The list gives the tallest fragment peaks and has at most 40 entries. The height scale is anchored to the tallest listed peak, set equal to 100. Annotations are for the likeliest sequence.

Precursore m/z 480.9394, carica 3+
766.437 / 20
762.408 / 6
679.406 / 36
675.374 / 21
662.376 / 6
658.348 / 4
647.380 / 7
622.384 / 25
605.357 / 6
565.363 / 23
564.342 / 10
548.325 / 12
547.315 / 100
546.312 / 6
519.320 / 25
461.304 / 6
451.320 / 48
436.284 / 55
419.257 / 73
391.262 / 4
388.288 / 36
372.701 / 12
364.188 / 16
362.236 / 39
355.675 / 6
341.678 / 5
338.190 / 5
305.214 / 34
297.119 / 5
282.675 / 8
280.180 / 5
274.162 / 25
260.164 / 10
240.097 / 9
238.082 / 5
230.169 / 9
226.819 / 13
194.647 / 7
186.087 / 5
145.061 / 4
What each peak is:
451.320,y1 +K(tmtpro)
565.363,y2 +N
622.384,y3 +G
679.406,y4 +G
766.437,y5 +S
362.236,b1 +(tmtpro)-G
419.257,b2 +G
547.315,b3 +Q
675.374,b4 +Q
762.408,b5 +S
605.357,y3-NH3
662.376,y4-NH3
658.348,b4-NH3
391.262,a2
519.320,a3
647.380,a4
145.061,internal-SG
186.087,internal-GQ
305.214,intact tag
Rank 1: (tmtpro)-GGQQSGGNK(tmtpro) (0.99)
Chemical formula: C47[13C]14H103N15[15N]4O20 | Precursor error: -1.0 ppm | Cleavages seen: 8 of 8 | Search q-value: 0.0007 | Order not fixed by the main ion series: none

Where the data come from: The proteins underwent trypsin digestion. Measured on Orbitrap Fusion Lumos.